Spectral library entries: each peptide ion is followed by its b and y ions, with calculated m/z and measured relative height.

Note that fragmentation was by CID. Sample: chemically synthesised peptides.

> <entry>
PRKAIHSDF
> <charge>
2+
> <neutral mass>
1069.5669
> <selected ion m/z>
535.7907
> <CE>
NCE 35
M/Z,Intensity,ion
166.086,3,y1
254.161,3,b2
281.113,6,y2
352.222,31,b6++
368.145,3,y3
382.256,8,b3
395.738,26,b7++
453.293,100,b4
487.264,3,y8++
505.204,17,y4
566.377,19,b5
618.288,4,y5
689.325,3,y6
703.436,20,b6
817.420,4,y7

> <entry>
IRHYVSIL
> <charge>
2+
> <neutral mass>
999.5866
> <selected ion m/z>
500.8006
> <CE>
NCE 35
M/Z,Intensity,ion
245.186,7,y2
270.192,4,b2
285.661,3,b4++
332.218,5,y3
335.195,10,b5++
378.711,35,b6++
407.251,5,b3
431.286,3,y4
435.253,100,b7++
444.259,27,y7++
570.315,9,b4
594.350,2,y5
669.383,43,b5
731.409,5,y6
756.415,25,b6
869.499,12,b7
887.510,3,y7

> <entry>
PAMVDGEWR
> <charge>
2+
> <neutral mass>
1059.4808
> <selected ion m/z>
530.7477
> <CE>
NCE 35
M/Z,Intensity,ion
169.097,26,b2
175.119,2,y1
300.138,34,b3
361.198,54,y2
399.206,26,b4
446.703,6,y7++
482.221,1,y8++
490.241,4,y3
514.233,43,b5
547.262,64,y4
662.289,86,y5
700.297,26,b7
761.358,68,y6
886.376,4,b8
892.398,100,y7
963.435,23,y8

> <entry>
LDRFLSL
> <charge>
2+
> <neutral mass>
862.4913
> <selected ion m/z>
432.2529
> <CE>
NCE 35
M/Z,Intensity,ion
132.102,15,y1
219.134,65,y2
229.118,8,b2
323.190,4,b5++
332.218,5,y3
366.706,42,b6++
375.711,10,y6++
385.219,9,b3
479.286,3,y4
532.288,9,b4
635.388,11,y5
645.372,100,b5
732.404,65,b6
750.414,12,y6

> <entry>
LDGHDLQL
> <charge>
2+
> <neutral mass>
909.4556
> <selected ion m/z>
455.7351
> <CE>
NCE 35
M/Z,Intensity,ion
132.102,4,y1
229.118,6,b2
260.160,5,y2
286.140,3,b3
326.158,3,b6++
373.245,4,y3
390.188,100,b7++
399.193,6,y7++
423.199,3,b4
538.226,5,b5
625.330,2,y5
651.310,16,b6
682.352,5,y6
779.368,53,b7
797.379,6,y7

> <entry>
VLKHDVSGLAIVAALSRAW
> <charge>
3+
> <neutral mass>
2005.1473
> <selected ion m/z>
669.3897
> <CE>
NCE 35
M/Z,Intensity,ion
205.097,4,y1
276.134,5,y2
432.235,10,y3
510.795,2,b10++
519.267,7,y4
567.338,5,b11++
616.872,4,b12++
632.352,4,y5
652.390,4,b13++
687.909,9,b14++
703.389,4,y6
744.451,19,b15++
774.426,4,y7
779.441,2,b7
787.967,27,b16++
866.017,45,b17++
873.494,2,y8
901.536,100,b18++
954.047,2,y18++

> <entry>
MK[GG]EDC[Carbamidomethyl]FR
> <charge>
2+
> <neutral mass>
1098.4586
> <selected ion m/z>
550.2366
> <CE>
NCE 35
M/Z,Intensity,ion
175.119,8,y1
309.631,2,b4++
322.187,6,y2
374.186,27,b2
389.647,3,b5++
463.181,3,b6++
482.218,24,y3
484.716,44,y6++
503.228,16,b3
597.245,29,y4
618.255,11,b4
726.288,100,y5
778.286,4,b5
925.354,8,b6
968.425,5,y6